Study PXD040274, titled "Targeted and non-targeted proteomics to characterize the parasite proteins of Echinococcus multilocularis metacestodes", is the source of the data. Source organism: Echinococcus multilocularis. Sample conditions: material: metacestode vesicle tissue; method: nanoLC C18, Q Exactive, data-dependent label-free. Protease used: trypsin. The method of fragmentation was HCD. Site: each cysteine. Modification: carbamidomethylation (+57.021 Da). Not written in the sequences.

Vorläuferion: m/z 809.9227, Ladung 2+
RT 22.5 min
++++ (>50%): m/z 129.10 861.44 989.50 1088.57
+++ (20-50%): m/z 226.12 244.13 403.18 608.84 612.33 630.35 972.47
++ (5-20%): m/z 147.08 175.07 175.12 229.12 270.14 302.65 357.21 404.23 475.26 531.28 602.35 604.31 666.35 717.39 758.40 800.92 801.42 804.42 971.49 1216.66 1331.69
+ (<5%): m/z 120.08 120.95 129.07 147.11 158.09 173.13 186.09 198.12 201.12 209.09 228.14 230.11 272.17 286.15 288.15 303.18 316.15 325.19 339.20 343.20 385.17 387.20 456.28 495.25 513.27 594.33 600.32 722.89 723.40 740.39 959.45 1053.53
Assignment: SSLDKVQGSIEATQR (secure)
Molecular formula: C66H115N21O26; Monoisotopic mass: 1617.8322 Da; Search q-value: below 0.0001; From protein: Thyroid hormone receptor interactor 10 (EmuJ_000125900, A0A087VYS2); Position in protein: 377-391; Protein's organism: Echinococcus multilocularis; Residues whose order the peaks leave open: none
Explained peaks:
989.50: y9
861.44: y8
1088.57: y10
630.35: b6
244.13: internal DK
972.47: y9-NH3
403.18: b4
612.33: b6-H2O
608.84: y11(2+)
475.26: y4
175.07: b2
270.14: b3-H2O
175.12: y1
604.31: y5
804.42: y7
801.42: precursor-NH3(2+)
717.39: y6
971.49: y9-H2O
531.28: b5
1331.69: y12
1216.66: y11
758.40: b7
666.35: y12(2+)
800.92: precursor-H2O(2+)
357.21: internal LDK
602.35: a6
229.12: internal LD
147.08: a2
404.23: y3
288.15: b3
513.27: b5-H2O
316.15: internal SLD
343.20: internal DKV
385.17: b4-H2O
722.89: y13(2+)
201.12: internal SL
456.28: internal LDKV
303.18: y2
158.09: y1-NH3
387.20: y3-NH3
286.15: y2-NH3
228.14: internal VQ
186.09: internal QG
173.13: internal SL-CO
495.25: y9(2+)
600.32: y11-NH3(2+)
230.11: internal TQ
740.39: b7-H2O